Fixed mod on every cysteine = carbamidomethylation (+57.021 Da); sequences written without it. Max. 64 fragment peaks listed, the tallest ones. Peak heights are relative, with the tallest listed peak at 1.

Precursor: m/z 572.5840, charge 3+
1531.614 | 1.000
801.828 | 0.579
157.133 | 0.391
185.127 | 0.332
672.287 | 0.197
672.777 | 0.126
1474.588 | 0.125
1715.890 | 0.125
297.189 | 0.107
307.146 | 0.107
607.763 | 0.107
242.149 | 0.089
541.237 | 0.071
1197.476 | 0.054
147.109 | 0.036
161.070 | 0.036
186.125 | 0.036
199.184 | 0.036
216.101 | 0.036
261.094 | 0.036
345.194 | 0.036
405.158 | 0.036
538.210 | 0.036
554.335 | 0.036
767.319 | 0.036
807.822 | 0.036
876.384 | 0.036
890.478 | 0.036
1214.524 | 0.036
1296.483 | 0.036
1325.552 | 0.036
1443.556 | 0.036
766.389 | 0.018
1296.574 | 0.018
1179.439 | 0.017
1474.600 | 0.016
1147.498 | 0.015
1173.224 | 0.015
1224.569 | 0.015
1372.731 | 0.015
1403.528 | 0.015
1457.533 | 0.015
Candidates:
1. LAGMESDAERDAYCK - very high
Chemical formula: C69H110N20O27S2
Monoisotopic mass: 1714.7291 Da
Precursor mass error: +0.6 ppm
Intensity explained: 74%
Bond coverage: 7 of 14
Matched peaks:
1531.614 | 1.000 y13+
801.828 | 0.579 y14++
157.133 | 0.391 a2+
185.127 | 0.332 b2+
672.287 | 0.197 y11++
672.777 | 0.126 ?
1474.588 | 0.125 y12+
1715.890 | 0.125 ?
297.189 | 0.107 ?
307.146 | 0.107 y2+
607.763 | 0.107 y10++
242.149 | 0.089 b3+
541.237 | 0.071 y4+
1197.476 | 0.054 y10-NH3+
147.109 | 0.036 ?
161.070 | 0.036 ?
186.125 | 0.036 ?
199.184 | 0.036 ?
216.101 | 0.036 ?
261.094 | 0.036 ?
345.194 | 0.036 ?
405.158 | 0.036 ?
538.210 | 0.036 ?
554.335 | 0.036 ?
767.319 | 0.036 ?
807.822 | 0.036 ?
876.384 | 0.036 ?
890.478 | 0.036 ?
1214.524 | 0.036 y10+
1296.483 | 0.036 ?
1325.552 | 0.036 y11-H2O+
1443.556 | 0.036 ?
766.389 | 0.018 ?
1296.574 | 0.018 ?
1179.439 | 0.017 ?
1474.600 | 0.016 ?
1147.498 | 0.015 ?
1173.224 | 0.015 ?
1224.569 | 0.015 ?
1372.731 | 0.015 ?
1403.528 | 0.015 ?
1457.533 | 0.015 ?

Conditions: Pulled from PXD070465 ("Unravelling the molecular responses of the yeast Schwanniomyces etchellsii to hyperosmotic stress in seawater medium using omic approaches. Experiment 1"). Experimental condition: organism: Schwanniomyces etchellsii; strain: CECT 11406; material: yeast cells. Proteins were digested with trypsin. Data acquired on TripleTOF 6600+.